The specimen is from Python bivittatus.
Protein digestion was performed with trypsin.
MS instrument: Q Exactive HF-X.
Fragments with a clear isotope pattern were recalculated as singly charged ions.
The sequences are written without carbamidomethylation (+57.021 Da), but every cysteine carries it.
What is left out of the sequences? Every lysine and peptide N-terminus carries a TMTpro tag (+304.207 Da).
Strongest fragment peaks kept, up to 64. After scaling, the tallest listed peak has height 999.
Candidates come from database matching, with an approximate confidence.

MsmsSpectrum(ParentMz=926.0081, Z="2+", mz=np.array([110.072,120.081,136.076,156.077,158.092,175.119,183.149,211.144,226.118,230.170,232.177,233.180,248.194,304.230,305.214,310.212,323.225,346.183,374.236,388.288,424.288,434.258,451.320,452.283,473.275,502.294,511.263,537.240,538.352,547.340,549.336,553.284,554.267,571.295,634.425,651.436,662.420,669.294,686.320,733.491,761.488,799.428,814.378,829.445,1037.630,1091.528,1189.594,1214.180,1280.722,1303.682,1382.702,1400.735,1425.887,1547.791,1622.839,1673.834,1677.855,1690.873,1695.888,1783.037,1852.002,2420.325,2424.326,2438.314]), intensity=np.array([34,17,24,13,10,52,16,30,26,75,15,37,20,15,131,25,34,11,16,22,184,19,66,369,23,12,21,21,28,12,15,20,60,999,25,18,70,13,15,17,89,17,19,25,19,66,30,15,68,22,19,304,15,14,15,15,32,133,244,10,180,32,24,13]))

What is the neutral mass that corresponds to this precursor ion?
The value is 1850.002 Da, the product of (m/z − 1.00728) and 2.

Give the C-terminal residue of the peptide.
Arginine, symbol R.

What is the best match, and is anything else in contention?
{"FPLVYIQDPQGNR": "high, 99%"}

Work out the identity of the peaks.
y1 +R (175.119), y3 +GN (346.183), y5 +PQ (571.295), y6 +D (686.320), y7 +Q (814.378), y10 +VYI (1189.594), b1 +F (452.283), b2 +P (549.336), b3 +L (662.420), b4 +V (761.488), b6 +YI (1037.630), b8 +QD (1280.722), y1-NH3 (158.092), y5-NH3 (554.267), y6-NH3 (669.294), y12-NH3 (1382.702), a1 (424.288), a3 (634.425), a4 (733.491), internal PL-CO (183.149), internal PL (211.144), internal PQ (226.118), internal PLV (310.212), internal PLVY (473.275), imm F (120.081), imm Y (136.076), tag ion (305.214)

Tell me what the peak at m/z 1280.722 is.
The ion b8 accounts for m/z 1280.722: the first 8 residues (FPLVYIQD), charge 1+.